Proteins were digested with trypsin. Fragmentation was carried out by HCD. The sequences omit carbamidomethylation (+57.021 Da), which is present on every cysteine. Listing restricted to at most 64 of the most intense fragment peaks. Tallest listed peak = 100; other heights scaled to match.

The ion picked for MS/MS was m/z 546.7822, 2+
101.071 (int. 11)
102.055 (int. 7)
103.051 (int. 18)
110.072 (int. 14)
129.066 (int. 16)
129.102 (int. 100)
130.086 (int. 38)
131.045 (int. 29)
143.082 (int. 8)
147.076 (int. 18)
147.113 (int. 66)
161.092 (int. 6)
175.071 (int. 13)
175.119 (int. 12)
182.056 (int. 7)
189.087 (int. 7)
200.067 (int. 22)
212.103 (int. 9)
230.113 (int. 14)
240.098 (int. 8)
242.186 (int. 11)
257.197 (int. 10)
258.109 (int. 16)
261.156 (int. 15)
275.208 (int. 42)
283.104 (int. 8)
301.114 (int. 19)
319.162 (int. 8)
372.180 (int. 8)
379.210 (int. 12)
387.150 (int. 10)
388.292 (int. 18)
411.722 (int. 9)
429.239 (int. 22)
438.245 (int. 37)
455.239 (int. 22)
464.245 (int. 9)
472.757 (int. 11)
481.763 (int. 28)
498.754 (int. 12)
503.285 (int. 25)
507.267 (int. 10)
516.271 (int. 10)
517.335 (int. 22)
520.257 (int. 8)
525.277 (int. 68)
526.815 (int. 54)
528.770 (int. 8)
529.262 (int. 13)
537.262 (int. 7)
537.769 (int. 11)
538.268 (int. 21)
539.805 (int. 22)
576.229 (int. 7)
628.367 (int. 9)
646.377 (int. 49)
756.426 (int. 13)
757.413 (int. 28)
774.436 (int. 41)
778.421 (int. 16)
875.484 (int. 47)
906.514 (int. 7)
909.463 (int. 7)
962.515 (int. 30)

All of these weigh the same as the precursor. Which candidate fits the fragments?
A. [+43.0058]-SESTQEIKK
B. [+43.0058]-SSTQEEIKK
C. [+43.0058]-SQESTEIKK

Final answer: B, [+43.0058]-SSTQEEIKK. Matches among the b and y ions: 8 for A, 12 for B and 8 for C.

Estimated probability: 0.99
Labelled peaks: imm Q (101.071); imm E (102.055); a1 (103.051); y1-H2O (129.102); y1-NH3 (130.086); b1 (131.045); y1 (147.113); ST-CO internal (161.092); ST internal (189.087); b2-H2O (200.067); TQ-H2O internal (212.103); TQ internal (230.113); QE-H2O internal (240.098); IK internal (242.186); y2-H2O (257.197); QE internal (258.109); y2 (275.208); b3-H2O (301.114); y6-NH3^2 (379.210); QEE internal (387.150); y3 (388.292); y7-H2O^2 (429.239); y7^2 (438.245); y8-H2O^2 (472.757); y8^2 (481.763); y4 (517.335); parent-NH3^2 (538.268); b5 (576.229); y5-H2O (628.367); y5 (646.377); y6-H2O (756.426); y6-NH3 (757.413); y6 (774.436); y7 (875.484); y8 (962.515)